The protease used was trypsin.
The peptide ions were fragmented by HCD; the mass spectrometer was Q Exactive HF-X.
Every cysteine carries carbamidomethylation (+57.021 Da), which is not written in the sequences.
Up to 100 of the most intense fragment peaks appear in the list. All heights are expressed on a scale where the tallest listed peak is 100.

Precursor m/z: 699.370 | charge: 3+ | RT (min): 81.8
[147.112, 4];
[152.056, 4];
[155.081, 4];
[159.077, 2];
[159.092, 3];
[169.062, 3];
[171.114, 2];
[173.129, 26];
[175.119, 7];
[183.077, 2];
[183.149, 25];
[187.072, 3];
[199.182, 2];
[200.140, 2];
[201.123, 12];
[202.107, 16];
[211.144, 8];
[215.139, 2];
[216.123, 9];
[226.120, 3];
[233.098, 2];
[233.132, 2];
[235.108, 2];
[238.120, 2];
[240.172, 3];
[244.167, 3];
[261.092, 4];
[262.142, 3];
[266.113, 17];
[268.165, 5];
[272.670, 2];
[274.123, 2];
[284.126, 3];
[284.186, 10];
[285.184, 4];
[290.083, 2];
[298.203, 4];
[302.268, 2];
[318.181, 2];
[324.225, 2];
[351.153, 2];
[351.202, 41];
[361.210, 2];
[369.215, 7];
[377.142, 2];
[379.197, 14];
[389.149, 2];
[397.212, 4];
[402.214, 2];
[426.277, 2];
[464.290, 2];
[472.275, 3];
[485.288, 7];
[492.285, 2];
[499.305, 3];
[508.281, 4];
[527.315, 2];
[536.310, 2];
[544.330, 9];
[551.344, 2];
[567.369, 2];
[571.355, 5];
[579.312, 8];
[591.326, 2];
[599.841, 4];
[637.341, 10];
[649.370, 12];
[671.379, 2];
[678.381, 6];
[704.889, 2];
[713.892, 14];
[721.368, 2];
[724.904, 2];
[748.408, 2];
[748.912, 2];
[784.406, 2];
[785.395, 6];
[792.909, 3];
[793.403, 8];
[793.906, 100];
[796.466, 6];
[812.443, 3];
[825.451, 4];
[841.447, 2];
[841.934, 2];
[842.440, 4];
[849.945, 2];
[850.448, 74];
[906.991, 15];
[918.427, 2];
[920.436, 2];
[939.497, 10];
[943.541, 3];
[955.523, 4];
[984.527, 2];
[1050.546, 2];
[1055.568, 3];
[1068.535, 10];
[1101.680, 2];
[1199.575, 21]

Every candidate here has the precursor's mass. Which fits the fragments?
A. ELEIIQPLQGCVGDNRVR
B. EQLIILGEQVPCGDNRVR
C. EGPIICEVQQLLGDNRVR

It's C: EGPIICEVQQLLGDNRVR.

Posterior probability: 99%
Identified fragments: 155.081 is internal GP, 159.077 is a2, 169.062 is b2-H2O, 171.114 is internal LG, 175.119 is y1, 183.149 is internal PI-CO, 187.072 is b2, 211.144 is internal PI, 266.113 is b3-H2O, 268.165 is internal GPI, 272.670 is y4 2+, 274.123 is internal IC, 284.126 is b3, 290.083 is internal CE, 369.215 is a4, 379.197 is b4-H2O, 389.149 is internal CEV, 397.212 is b4, 492.285 is b5-H2O, 527.315 is y4-NH3, 544.330 is y4, 591.326 is y10-NH3 2+, 599.841 is y10 2+, 649.370 is y11 2+, 704.889 is y12-H2O 2+, 713.892 is y12 2+, 785.395 is y13-NH3 2+, 793.906 is y13 2+, 812.443 is y7-NH3, 841.447 is y14-H2O 2+, 841.934 is y14-NH3 2+, 842.440 is y14-NH3 2+ M+1, 850.448 is y14 2+, 906.991 is y15 2+, 955.523 is y16 2+
Looks chimeric with: TVMENFVAFVDK, charge 2, m/z 700.35; its peaks: 147.112 is y1, 201.123 is b2, 262.142 is y2, 361.210 is y3, 508.281 is y4, 579.312 is y5, 678.381 is y6, 825.451 is y7, 939.497 is y8, 1068.535 is y9, 1199.575 is y10